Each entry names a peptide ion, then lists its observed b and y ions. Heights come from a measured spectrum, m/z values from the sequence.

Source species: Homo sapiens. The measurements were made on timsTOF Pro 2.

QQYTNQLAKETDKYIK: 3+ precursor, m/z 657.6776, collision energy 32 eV
257.124/92.24 <b2+>
551.355/60.55 <y4+>
604.848/62.70 <y10++>
710.839/50.68 <b12++>
767.430/36.62 <y6+>
776.422/82.37 <y13++>
856.418/52.10 <b14++>
857.954/81.69 <y14++>
896.472/28.17 <y7+>
1024.567/100.00 <y8+>
1095.604/63.38 <y9+>

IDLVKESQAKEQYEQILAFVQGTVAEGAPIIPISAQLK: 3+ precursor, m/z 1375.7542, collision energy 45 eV
756.461/82.52 <y7+>
1079.682/92.48 <y10+>
1395.240/100.00 <b25++>
1407.821/51.27 <y14+>
1459.761/54.98 <b26++>
1523.790/86.23 <b28++>

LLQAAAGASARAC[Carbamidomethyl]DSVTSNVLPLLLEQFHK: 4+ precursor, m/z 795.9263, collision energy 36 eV
355.234/77.73 <b3+>
401.216/80.13 <y6++>
426.271/18.07 <b4+>
497.308/74.71 <b5+>
562.827/68.65 <y9++>
568.345/53.61 <b6+>
619.369/82.52 <y10++>
668.903/54.83 <y11++>
688.341/72.90 <y5+>
696.404/26.51 <b8+>
769.440/66.26 <y13++>
801.425/45.78 <y6+>
819.964/71.09 <y14++>
822.412/38.55 <b17++>
865.928/75.29 <b18++>
914.509/100.00 <y7+>
922.950/47.58 <b19++>
1010.574/51.22 <b11+>
1027.594/28.91 <y8+>
1124.646/70.46 <y9+>
1134.094/56.01 <b23++>
1237.730/33.13 <y10+>
1307.176/52.39 <y24++>
1336.799/13.85 <y11+>
1537.874/28.91 <y13+>
1542.769/29.52 <b16+>

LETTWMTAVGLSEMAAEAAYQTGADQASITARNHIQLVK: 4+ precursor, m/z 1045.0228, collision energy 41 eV
445.229/29.73 <b4+>
631.309/45.95 <b5+>
762.349/35.82 <b6+>
851.510/100.00 <y7+>
863.397/55.40 <b7+>
911.500/89.84 <y17++>
934.434/35.14 <b8+>
962.024/67.59 <y18++>
1026.053/69.58 <y19++>
1033.502/56.75 <b9+>
1090.524/22.30 <b10+>
1107.585/67.59 <y20++>
1143.104/79.04 <y21++>
1178.622/43.25 <y22++>
1203.608/47.97 <b11+>
1243.143/58.10 <y23++>
1278.662/70.93 <y24++>
1314.180/68.23 <y25++>
1572.791/65.53 <y30++>
1621.760/17.57 <b15+>
1692.797/17.57 <b16+>

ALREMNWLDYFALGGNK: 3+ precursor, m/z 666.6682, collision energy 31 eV
261.156/40.06 <y2+>
318.177/34.30 <y3+>
341.230/42.24 <b3+>
375.199/54.49 <y4+>
451.221/42.60 <b7++>
470.272/17.69 <b4+>
488.283/71.14 <y5+>
507.763/41.53 <b8++>
559.320/84.13 <y6+>
565.277/44.41 <b9++>
601.313/29.61 <b5+>
646.808/35.01 <b10++>
706.388/53.42 <y7+>
715.356/100.00 <b6+>
720.342/31.40 <b11++>
869.424/31.76 <b15++>
869.452/96.73 <y8+>
901.435/23.46 <b7+>
984.479/47.66 <y9+>
1014.519/9.75 <b8+>
1097.563/24.91 <y10+>
1129.546/32.86 <b9+>

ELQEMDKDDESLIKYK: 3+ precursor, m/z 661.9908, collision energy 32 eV
243.134/87.50 <b2+>
310.176/64.94 <y2+>
332.723/44.36 <y5++>
371.193/43.95 <b3+>
376.239/68.55 <y6++>
438.271/29.03 <y3+>
440.761/39.92 <y7++>
498.274/41.14 <y8++>
500.235/40.72 <b4+>
551.355/53.22 <y4+>
619.835/58.89 <y10++>
631.276/26.22 <b5+>
664.439/50.83 <y5+>
677.348/47.17 <y11++>
742.869/85.06 <y12++>
751.471/73.00 <y6+>
807.390/100.00 <y13++>
871.419/54.05 <y14++>
880.514/25.42 <y7+>
919.430/45.97 <b15++>
927.961/35.08 <y15++>
989.424/21.37 <b8+>
995.541/34.28 <y8+>
1104.451/19.76 <b9+>
1110.568/10.89 <y9+>
1233.494/43.95 <b10+>
1238.663/21.78 <y10+>
1353.690/22.99 <y11+>

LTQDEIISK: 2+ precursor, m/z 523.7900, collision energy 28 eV
460.313/83.84 <y4+>
587.267/62.11 <b5+>
589.356/37.89 <y5+>
700.351/58.98 <b6+>
704.383/63.96 <y6+>
832.441/100.00 <y7+>
933.489/55.91 <y8+>

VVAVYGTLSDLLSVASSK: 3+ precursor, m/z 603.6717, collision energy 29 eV
578.314/100.00 <y6+>
690.382/36.16 <b7+>
691.398/43.51 <y7+>
804.483/23.73 <y8+>
855.470/23.17 <y17++>
1005.525/30.52 <b10+>
1006.542/41.24 <y10+>
1119.626/57.62 <y11+>

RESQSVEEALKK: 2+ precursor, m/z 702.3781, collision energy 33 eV
459.329/82.47 <y4+>
588.274/65.67 <b5+>
588.372/62.06 <y5+>
945.427/6.57 <b8+>
1016.464/100.00 <b9+>
1118.605/63.53 <y10+>
1129.548/31.40 <b10+>
1257.643/52.54 <b11+>

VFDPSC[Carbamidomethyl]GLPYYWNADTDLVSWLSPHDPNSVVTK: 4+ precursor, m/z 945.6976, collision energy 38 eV
362.171/38.21 <b3+>
546.256/15.65 <b5+>
590.801/35.55 <y11++>
647.344/44.29 <y12++>
706.286/27.59 <b6+>
740.383/38.21 <y13++>
744.425/12.73 <y7+>
763.308/21.48 <b7+>
783.899/64.99 <y14++>
833.433/8.49 <y15++>
859.452/33.69 <y8+>
876.392/100.00 <b8+>
889.975/23.61 <y16++>
947.489/40.84 <y17++>
973.445/15.12 <b9+>
996.511/5.30 <y9+>
998.013/31.30 <y18++>
1055.526/75.05 <y19++>
1091.045/50.68 <y20++>
1093.564/16.44 <y10+>
1136.508/30.25 <b10+>
1148.066/31.84 <y21++>
1180.596/15.65 <y11+>
1241.106/23.07 <y22++>
1293.680/16.71 <y12+>
1299.571/19.63 <b11+>
1322.638/8.22 <y23++>
1452.696/2.39 <y25++>
1479.759/15.92 <y13+>
1485.651/13.79 <b12+>

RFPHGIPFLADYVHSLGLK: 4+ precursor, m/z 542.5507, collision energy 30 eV
260.197/22.84 <y2+>
269.648/61.82 <b4++>
298.159/100.00 <b5++>
304.177/33.86 <b2+>
354.701/40.55 <b6++>
401.230/35.42 <b3+>
403.227/43.31 <b7++>
430.302/32.28 <y4+>
476.761/30.32 <b8++>
517.334/31.10 <y5+>
533.303/42.53 <b9++>
538.288/29.13 <b4+>
551.798/3.54 <y10++>
568.822/31.88 <b10++>
595.310/79.15 <b5+>
608.340/40.55 <y11++>
626.335/43.31 <b11++>
654.393/74.80 <y6+>
681.874/42.11 <y12++>
708.394/73.63 <b6+>
730.401/39.38 <y13++>
753.462/9.06 <y7+>
757.401/3.54 <b13++>
916.525/37.40 <y8+>
954.499/42.11 <b17++>
1011.041/38.96 <b18++>
1031.552/31.49 <y9+>
1102.589/27.56 <y10+>
1215.673/31.88 <y11+>
1251.663/35.42 <b11+>

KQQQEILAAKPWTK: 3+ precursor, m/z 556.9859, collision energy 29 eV
321.664/41.53 <b5++>
365.716/39.72 <y6++>
378.206/68.31 <b6++>
385.219/25.44 <b3+>
401.235/56.69 <y7++>
457.777/55.37 <y8++>
513.278/62.06 <b4+>
514.319/72.31 <y9++>
531.293/21.88 <y4+>
642.321/100.00 <b5+>
659.388/49.10 <y5+>
730.425/70.56 <y6+>
755.405/44.65 <b6+>
761.922/45.97 <b13++>
801.462/58.94 <y7+>
868.489/40.62 <b7+>
914.546/26.34 <y8+>
939.526/45.97 <b8+>
1010.563/52.25 <b9+>
1027.630/35.72 <y9+>
1138.658/28.56 <b10+>
1156.672/47.31 <y10+>